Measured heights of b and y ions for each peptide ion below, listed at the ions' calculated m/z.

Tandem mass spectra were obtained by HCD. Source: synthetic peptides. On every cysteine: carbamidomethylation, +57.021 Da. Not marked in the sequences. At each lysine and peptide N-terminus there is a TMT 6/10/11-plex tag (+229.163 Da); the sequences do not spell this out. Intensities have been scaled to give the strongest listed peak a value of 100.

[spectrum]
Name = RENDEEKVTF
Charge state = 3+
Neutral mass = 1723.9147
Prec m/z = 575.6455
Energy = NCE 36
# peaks
166.086 (18) y1
193.639 (5) b1^2
258.161 (5) b2^2
267.134 (23) y2
315.182 (8) b3^2
372.696 (100) b4^2
386.271 (5) b1
437.217 (18) b5^2
501.738 (24) b6^2
515.314 (5) b2
629.357 (4) b3
680.367 (41) b7^2
723.460 (15) y4
729.901 (11) b8^2
744.384 (19) b4
780.425 (5) b9^2
852.503 (10) y5
873.426 (6) b5
981.545 (28) y6
1002.469 (17) b6
1096.572 (2) y7
1210.615 (3) y8
1339.658 (1) y9

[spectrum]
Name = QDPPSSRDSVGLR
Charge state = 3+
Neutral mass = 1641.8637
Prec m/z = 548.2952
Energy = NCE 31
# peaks
175.119 (2) y1
358.229 (1) b1
473.256 (54) b2
531.325 (2) y5
585.815 (100) y11^2
678.341 (1) b11^2
734.883 (1) b12^2

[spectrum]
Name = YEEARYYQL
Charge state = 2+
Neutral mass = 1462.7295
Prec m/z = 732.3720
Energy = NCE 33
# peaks
132.102 (4) y1
260.160 (21) y2
393.234 (37) b1
423.224 (8) y3
439.732 (64) b5^2
521.264 (16) b6^2
522.276 (39) b2
602.795 (32) b7^2
651.319 (78) b3
666.825 (100) b8^2
722.356 (19) b4
742.388 (6) y5
813.425 (69) y6
878.457 (4) b5
942.468 (21) y7
1071.510 (28) y8
1204.584 (5) b7

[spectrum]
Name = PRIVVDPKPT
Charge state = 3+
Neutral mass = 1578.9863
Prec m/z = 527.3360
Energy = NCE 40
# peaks
217.118 (37) y2
242.166 (13) b2^2
298.708 (4) b3^2
348.242 (10) b4^2
397.776 (7) b5^2
455.290 (100) b6^2
483.324 (4) b2
503.816 (2) b7^2
574.376 (4) y3
596.408 (1) b3
671.429 (26) y4
682.445 (8) b8^2
695.477 (3) b4
786.456 (1) y5
794.545 (2) b5
909.572 (21) b6

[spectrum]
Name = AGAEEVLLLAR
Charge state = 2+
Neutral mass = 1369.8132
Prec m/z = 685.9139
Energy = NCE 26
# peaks
175.119 (100) y1
246.156 (10) y2
301.207 (67) b1
358.229 (17) b2
359.240 (16) y3
429.266 (23) b3
472.324 (13) y4
507.303 (24) y9^2
558.308 (37) b4
585.408 (17) y5
684.477 (53) y6
687.351 (50) b5
786.419 (58) b6
813.519 (41) y7
899.504 (79) b7
942.562 (17) y8
1012.588 (71) b8
1013.599 (35) y9
1070.620 (77) y10
1125.672 (46) b9
1196.709 (65) b10

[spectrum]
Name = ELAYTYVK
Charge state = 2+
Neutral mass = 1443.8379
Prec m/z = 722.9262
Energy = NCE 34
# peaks
359.213 (100) b1
376.276 (92) y1
472.297 (61) b2
475.344 (36) y2
543.334 (69) b3
638.407 (27) y3
706.397 (33) b4
739.455 (36) y4
807.445 (21) b5
902.518 (26) y5
970.508 (13) b6
973.556 (21) y6
1069.577 (15) b7
1086.640 (17) y7

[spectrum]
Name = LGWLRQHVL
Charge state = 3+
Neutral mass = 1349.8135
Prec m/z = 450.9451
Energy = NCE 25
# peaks
132.102 (2) y1
231.170 (5) y2
428.274 (1) b5^2
492.303 (4) b6^2
560.833 (100) b7^2
586.355 (1) b3
610.367 (8) b8^2

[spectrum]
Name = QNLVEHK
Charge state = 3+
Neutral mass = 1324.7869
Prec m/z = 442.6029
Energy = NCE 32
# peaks
257.171 (68) y2^2
321.692 (12) y3^2
358.229 (12) b1
371.226 (4) y4^2
376.276 (100) y1
472.272 (100) b2
475.766 (12) b6^2
513.335 (57) y2
585.356 (88) b3
642.377 (51) y3
684.424 (32) b4
741.446 (9) y4
813.467 (28) b5